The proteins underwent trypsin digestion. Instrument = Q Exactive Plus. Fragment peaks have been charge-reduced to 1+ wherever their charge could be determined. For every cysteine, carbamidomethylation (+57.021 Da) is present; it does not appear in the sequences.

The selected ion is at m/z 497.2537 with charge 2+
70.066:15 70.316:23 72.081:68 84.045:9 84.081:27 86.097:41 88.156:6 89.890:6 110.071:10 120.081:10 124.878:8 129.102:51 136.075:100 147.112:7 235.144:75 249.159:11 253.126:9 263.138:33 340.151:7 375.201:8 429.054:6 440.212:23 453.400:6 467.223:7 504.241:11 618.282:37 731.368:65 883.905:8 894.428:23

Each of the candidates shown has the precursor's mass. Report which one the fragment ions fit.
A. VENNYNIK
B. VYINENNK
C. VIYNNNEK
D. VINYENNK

B
Matched fragment ions of the b and y series: 2 for A, 7 for B, 4 for C and 4 for D.

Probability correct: 99%
Labelled peaks: 147.112 (y1); 375.201 (y3); 504.241 (y4); 618.282 (y5); 731.368 (y6); 894.428 (y7); 263.138 (b2); 129.102 (y1-H2O); 235.144 (a2); 72.081 (V immonium); 84.045 (E-H2O immonium); 84.081 (K-NH3 immonium); 86.097 (L/I immonium); 136.075 (Y immonium)